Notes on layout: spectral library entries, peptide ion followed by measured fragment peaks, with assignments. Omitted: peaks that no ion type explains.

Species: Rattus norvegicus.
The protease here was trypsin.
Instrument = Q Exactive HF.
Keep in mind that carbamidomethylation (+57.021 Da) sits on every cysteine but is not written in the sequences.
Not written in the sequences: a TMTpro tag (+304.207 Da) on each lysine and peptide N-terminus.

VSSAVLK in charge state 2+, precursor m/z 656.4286
305.214 107 tag ion
376.288 89 a1
404.283 191 b1
451.320 213 y1
491.315 58 b2
550.353 14 a3
564.404 183 y2
578.347 71 b3
621.389 34 a4
631.374 26 b4-H2O
647.422 18 precursor-H2O²⁺
649.384 196 b4
663.472 78 y3
720.458 32 a5
734.509 48 y4
748.452 289 b5
821.541 61 y5
861.536 173 b6
908.573 194 y6
1311.849 999 precursor
Estimated probability: 99%

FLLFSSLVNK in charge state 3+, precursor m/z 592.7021
120.081 533 imm(F)
305.214 63 tag ion
451.320 225 y1
452.283 125 b1
548.336 75 y2-NH3
565.365 981 b2
647.405 24 y3-NH3
650.456 36 a3
664.431 268 y3
678.451 999 b3
777.515 24 y4
797.524 21 a4
825.519 214 b4
864.548 20 y5
894.541 153 b5-H2O
912.551 81 b5
971.589 24 a6
981.573 337 b6-H2O
999.584 106 b6
1094.656 31 b7-H2O
Estimated probability: 99%

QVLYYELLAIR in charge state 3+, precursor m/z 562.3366
136.076 999 imm(Y)
175.119 166 y1
271.176 51 y2-NH3
293.113 97 internal-YE
305.215 179 tag ion
359.240 131 y3
433.273 462 b1
472.324 203 y4
504.347 73 a2
532.342 737 b2
585.408 320 y5
645.426 598 b3
714.451 404 y6
780.493 70 a4
808.489 331 b4
877.514 445 y7
1040.578 323 y8
1100.595 66 b6
Estimated probability: 99%

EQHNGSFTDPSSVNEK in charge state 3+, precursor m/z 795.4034
110.071 156 imm(H)
305.215 53 tag ion
434.257 121 b1
451.320 284 y1
562.316 237 b2
580.363 186 y2
671.380 131 a3
677.379 51 y3-NH3
694.406 542 y3
699.375 333 b3
785.423 56 a4
793.474 167 y4
813.417 314 b4
870.439 264 b5
880.506 189 y5
929.476 104 a6
939.458 308 b6-H2O
957.471 295 b6
967.538 131 y6
1064.591 625 y7
1076.544 137 a7
1086.528 154 b7-H2O
1104.539 145 b7
1179.619 83 y8
1187.576 196 b8-H2O
1205.588 71 b8
1280.666 55 y9
1303.592 221 b9-NH3
1320.614 999 b9
1486.688 68 b11-H2O
1573.720 99 b12-H2O
Estimated probability: 99%